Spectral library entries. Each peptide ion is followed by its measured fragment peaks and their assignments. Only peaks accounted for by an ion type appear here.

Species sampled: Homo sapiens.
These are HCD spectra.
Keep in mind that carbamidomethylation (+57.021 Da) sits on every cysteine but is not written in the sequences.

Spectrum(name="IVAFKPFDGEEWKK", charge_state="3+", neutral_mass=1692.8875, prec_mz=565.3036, ions=[(120.0808, 13.1, "immonium F"), (129.1024, 100.0, "y1-H2O"), (130.0864, 3.2, "y1-NH3"), (143.1182, 3.0, "int. VA-CO"), (147.1130, 6.9, "y1"), (159.0920, 5.5, "immonium W"), (171.1133, 3.6, "int. VA"), (185.1651, 47.6, "a2"), (187.0717, 1.3, "int. GE"), (191.1181, 7.1, "int. AF-CO"), (213.1600, 13.6, "b2"), (217.1334, 3.2, "int. PF-CO"), (219.1128, 2.6, "int. AF"), (231.1495, 2.4, "y3++"), (245.1288, 1.7, "int. PF"), (275.2081, 4.2, "y2"), (276.1711, 13.5, "int. FK"), (302.0974, 1.0, "int. DGE"), (315.1813, 3.9, "int. WK"), (316.1144, 1.3, "int. GEE"), (347.2080, 1.2, "int. AFK"), (360.1556, 2.5, "int. PFD"), (431.1409, 1.1, "int. DGEE"), (444.2609, 1.3, "y3-NH3"), (461.2866, 6.5, "y3"), (546.2189, 4.4, "int. PFDGE"), (568.2762, 2.4, "y9++"), (590.3297, 3.8, "y4"), (623.3220, 1.1, "y10-H2O++"), (632.3218, 1.8, "y10++"), (675.2625, 6.9, "int. PFDGEE"), (776.3940, 6.7, "y6"), (891.4196, 5.2, "y7"), (1038.4878, 5.3, "y8"), (1117.5322, 4.5, "y9-H2O"), (1135.5424, 45.8, "y9"), (1263.6370, 2.4, "y10")])
Conf.: secure

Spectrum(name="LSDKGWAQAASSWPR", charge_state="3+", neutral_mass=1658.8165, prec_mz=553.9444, ions=[(115.0870, 3.0, "int. AA-CO"), (143.0814, 3.0, "int. AA"), (159.0774, 2.2, "int. AS"), (159.0917, 9.4, "immonium W"), (173.1277, 13.1, "a2"), (175.1183, 6.8, "y1"), (200.1024, 8.8, "int. AQ"), (201.1226, 9.6, "b2"), (244.1072, 4.2, "int. GW"), (244.1288, 2.6, "int. DK"), (255.1442, 15.5, "y2-NH3"), (271.1399, 2.8, "int. AQA"), (272.1705, 21.8, "y2"), (315.1431, 3.3, "int. GWA"), (379.6933, 8.0, "b7++"), (434.7199, 3.8, "b8-H2O++"), (435.2119, 7.2, "b8-NH3++"), (442.7196, 9.2, "y8-H2O++"), (443.7221, 17.7, "b8++"), (458.2505, 21.1, "y3"), (470.2381, 3.1, "b9-H2O++"), (470.7311, 2.6, "b9-NH3++"), (471.2345, 2.9, "b9-NH3++ M+1"), (479.2410, 7.4, "b9++"), (501.2667, 3.0, "b5"), (545.2814, 36.8, "y4"), (558.2703, 4.2, "b11++"), (614.3038, 3.4, "y5-H2O"), (632.3121, 100.0, "y5"), (664.3309, 1.6, "y12-NH3++"), (672.8458, 5.3, "y12++"), (685.3413, 5.9, "y6-H2O"), (686.3210, 7.9, "y6-NH3"), (687.3405, 13.1, "b6"), (703.3490, 76.1, "y6"), (730.3597, 7.0, "y13++"), (740.3652, 3.9, "b7-H2O"), (756.3672, 8.3, "y7-H2O"), (758.3790, 31.5, "b7"), (765.3586, 9.9, "y14-NH3++"), (773.8688, 13.7, "y14++"), (774.3842, 84.7, "y7"), (885.4178, 6.9, "y8-NH3"), (886.4326, 14.3, "b8"), (902.4420, 10.1, "y8"), (956.4531, 3.7, "y9-NH3"), (957.4658, 7.0, "b9"), (973.4739, 8.1, "y9"), (1159.5613, 3.3, "y10"), (1199.5640, 4.2, "y11-NH3"), (1216.5865, 3.9, "y11")])
Conf.: secure

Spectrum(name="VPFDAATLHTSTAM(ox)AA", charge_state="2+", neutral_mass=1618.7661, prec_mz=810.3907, ions=[(120.0809, 45.4, "immonium F"), (161.0917, 23.6, "y2"), (169.1335, 72.5, "a2"), (191.0849, 12.9, "int. AM(ox)-CO"), (197.1283, 100.0, "b2"), (217.1334, 49.4, "int. PF-CO"), (219.0795, 63.9, "int. AM(ox)"), (244.1284, 16.2, "y3-CH4SO"), (245.1283, 30.8, "int. PF"), (290.1170, 15.5, "y3-H2O"), (308.1269, 71.2, "y3"), (315.1653, 5.4, "y4-CH4SO"), (320.1267, 5.1, "int. TAM(ox)"), (344.1967, 20.4, "b3"), (360.1547, 89.9, "int. PFD"), (379.1642, 14.4, "y4"), (431.1921, 47.0, "int. PFDA"), (459.2245, 40.6, "b4"), (476.7487, 12.1, "b9++"), (502.2298, 38.9, "int. PFDAA"), (502.2654, 10.8, "a5"), (530.2605, 24.3, "b5"), (570.7879, 7.8, "b11++"), (601.2989, 12.1, "b6"), (612.3057, 27.0, "b12-H2O++"), (621.3134, 13.9, "b12++"), (647.8265, 29.5, "b13-H2O++"), (656.8301, 25.9, "b13++"), (668.2912, 5.8, "y7"), (684.3368, 18.7, "b7-H2O"), (702.3366, 11.5, "b7"), (721.3433, 17.4, "b14-H2O++"), (728.8553, 44.6, "y15-CH4SO++"), (730.3491, 48.3, "b14++"), (741.3521, 13.6, "y8-CH4SO"), (751.8578, 15.3, "y15-H2O++"), (756.8627, 5.1, "b15-H2O++"), (760.8557, 39.8, "y15++"), (765.8673, 13.1, "b15++"), (778.3893, 36.8, "parent-CH4SO++"), (801.3860, 6.9, "parent-H2O++"), (805.3519, 32.2, "y8"), (815.4321, 7.3, "b8"), (918.4373, 14.7, "y9"), (952.4897, 17.1, "b9"), (1001.4734, 16.8, "y10-H2O"), (1019.4797, 35.8, "y10"), (1026.5175, 6.6, "y11-CH4SO"), (1053.5377, 18.0, "b10"), (1072.5040, 12.6, "y11-H2O"), (1090.5165, 36.7, "y11"), (1097.5574, 12.9, "y12-CH4SO"), (1140.5671, 7.2, "b11"), (1161.5520, 33.4, "y12"), (1212.5909, 21.6, "y13-CH4SO"), (1213.5851, 26.7, "y13-CH4SO M+1"), (1223.6055, 17.1, "b12-H2O"), (1241.6082, 7.1, "b12"), (1258.5682, 5.3, "y13-H2O"), (1276.5812, 49.0, "y13"), (1294.6433, 18.0, "b13-H2O"), (1312.6503, 23.5, "b13"), (1359.6584, 26.2, "y14-CH4SO"), (1405.6403, 6.0, "y14-H2O"), (1423.6511, 55.6, "y14"), (1520.7095, 6.7, "y15")])
Conf.: secure

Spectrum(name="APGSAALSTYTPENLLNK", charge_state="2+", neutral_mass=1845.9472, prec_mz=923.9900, ions=[(129.1043, 12.7, "y1-H2O"), (136.0780, 8.1, "immonium Y"), (141.1045, 14.5, "a2"), (147.1150, 11.0, "y1"), (155.0838, 6.9, "int. PG"), (169.0998, 11.0, "b2"), (224.1060, 10.4, "int. PGS-H2O"), (226.1222, 13.3, "b3"), (227.1057, 5.2, "int. PE"), (242.1170, 17.0, "int. PGS"), (244.1332, 10.3, "y2-NH3"), (261.1596, 37.5, "y2"), (285.1599, 8.7, "a4"), (287.1386, 5.3, "int. GSAA"), (295.1448, 24.3, "b4-H2O"), (313.1555, 36.9, "b4"), (341.1506, 20.6, "int. PEN"), (356.1980, 16.0, "a5"), (366.1826, 22.9, "b5-H2O"), (374.2449, 21.1, "y3"), (384.1933, 55.7, "b5"), (427.2365, 19.6, "a6"), (437.2218, 17.0, "b6-H2O"), (454.2379, 9.8, "int. PENL"), (455.2323, 37.5, "b6"), (487.3330, 9.0, "y4"), (497.2800, 27.8, "int. PGSAAL"), (540.3229, 26.3, "a7"), (550.3065, 18.8, "b7-H2O"), (567.3232, 11.4, "int. PENLL"), (568.3183, 46.9, "b7"), (601.3757, 13.8, "y5"), (637.3394, 11.7, "b8-H2O"), (655.3509, 8.3, "b8"), (738.3876, 10.7, "b9-H2O"), (810.4494, 15.3, "y7-NH3"), (827.4753, 89.5, "y7"), (888.4755, 19.8, "y17++"), (901.4536, 9.4, "b10-H2O"), (911.4928, 5.2, "y8-NH3"), (914.9854, 12.7, "parent-H2O++"), (915.4879, 21.4, "parent-NH3++"), (919.4658, 8.3, "b10"), (928.5256, 45.3, "y8"), (1002.5004, 21.2, "b11-H2O"), (1020.5137, 19.8, "b11"), (1091.5896, 35.4, "y9"), (1192.6401, 40.7, "y10"), (1246.6250, 5.3, "b13"), (1261.6625, 6.8, "y11-H2O"), (1279.6727, 100.0, "y11"), (1360.6711, 4.9, "b14"), (1392.7611, 43.8, "y12"), (1463.7927, 30.6, "y13"), (1473.7498, 5.5, "b15"), (1534.8278, 12.8, "y14")])
Conf.: secure